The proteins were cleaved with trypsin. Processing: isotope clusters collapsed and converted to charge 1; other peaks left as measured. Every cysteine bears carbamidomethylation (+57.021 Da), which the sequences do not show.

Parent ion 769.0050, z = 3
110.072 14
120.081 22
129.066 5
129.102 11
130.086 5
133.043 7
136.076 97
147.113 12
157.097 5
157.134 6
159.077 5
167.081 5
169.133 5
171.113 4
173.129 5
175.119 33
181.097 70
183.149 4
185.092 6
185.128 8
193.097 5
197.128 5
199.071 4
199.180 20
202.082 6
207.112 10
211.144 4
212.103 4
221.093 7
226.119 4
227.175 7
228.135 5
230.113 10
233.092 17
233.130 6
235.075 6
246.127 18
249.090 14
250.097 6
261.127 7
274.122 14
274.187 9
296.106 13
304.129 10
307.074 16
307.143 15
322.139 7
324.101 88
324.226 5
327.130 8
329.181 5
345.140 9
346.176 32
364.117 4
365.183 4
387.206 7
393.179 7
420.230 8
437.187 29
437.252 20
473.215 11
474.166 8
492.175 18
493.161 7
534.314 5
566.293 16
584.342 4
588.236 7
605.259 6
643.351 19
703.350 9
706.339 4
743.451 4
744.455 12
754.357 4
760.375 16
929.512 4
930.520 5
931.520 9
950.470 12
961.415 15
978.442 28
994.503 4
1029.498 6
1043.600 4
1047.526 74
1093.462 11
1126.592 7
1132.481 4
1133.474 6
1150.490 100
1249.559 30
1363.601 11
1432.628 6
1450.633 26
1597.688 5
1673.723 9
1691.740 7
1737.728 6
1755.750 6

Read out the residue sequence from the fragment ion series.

The precursor, m/z 769.0050 with charge state 3+, has neutral mass 2303.993 Da.

y ions: C-terminus first, starting mass water plus a proton (19.018):
y1 175.119: +156.101 = R
y2 274.187: +99.068 = V
y3 437.252: +163.065 = Y
y4 566.293: +129.041 = E
y5 703.350: +137.057 = H
y6 760.375: +57.025 = G
y? 978.442: +218.067 = possibly A + M(+15.99), or M + S
y? 1093.462: +115.020 = D
y? 1150.490: +57.028 = G
y? 1249.559: +99.069 = V
y? 1363.601: +114.042 = N
y? 1450.633: +87.032 = S
y? 1755.750: +305.117 = a gap (residues unknown)
What is left from the last y ion to MH+: 549.25 = a gap (residues unknown)

b series, N-terminal end first, starting from the mass of a proton (1.007):
b2 324.101: +323.094 = possibly C(+57.02) + Y
b3 437.187: +113.086 = L/I

Across the two ladders, b 437.187 to the complement of y 1755.750: 113.07 = L/I

These steps get as far as <323.094>LL<305.117>SNVGD<218.067>GHEYVR, leaving the gaps open. Read L as L or I.

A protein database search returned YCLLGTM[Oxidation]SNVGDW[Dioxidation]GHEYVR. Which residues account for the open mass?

The gap of 323.094 is YC[Carbamidomethyl], calculated 323.094.
The gap of 305.117 is GTM[Oxidation], calculated 305.105.
The gap of 218.067 is W[Dioxidation], calculated 218.069.
Whole peptide: calculated 2303.994 Da, measured 2303.993.

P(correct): 90%
Peak assignments: {"Imm-H": 110.072, "internal VG-CO": 129.102, "Imm-C(cam)": 133.043, "Imm-Y": 136.076, "internal VG": 157.097, "internal GT": 159.077, "internal LG": 171.113, "y1": 175.119, "internal LL-CO": 199.180, "internal SN": 202.082, "internal TM[Oxidation]-CO": 221.093, "internal LL": 227.175, "internal M[Oxidation]S": 235.075, "internal CL-CO": 246.127, "internal TM[Oxidation]": 249.090, "internal CL": 274.122, "y2": 274.187, "a2": 296.106, "b2": 324.101, "internal CLL": 387.206, "b3": 437.187, "y3": 437.252, "y4": 566.293, "y5": 703.350, "y6": 760.375, "y7-NH3": 961.415, "y7": 978.442, "y8": 1093.462, "y9-H2O": 1132.481, "y9-NH3": 1133.474, "y9": 1150.490, "y10": 1249.559, "y11": 1363.601, "y12-H2O": 1432.628, "y12": 1450.633, "y15-CH4SO": 1691.740, "y15-H2O": 1737.728, "y15": 1755.750}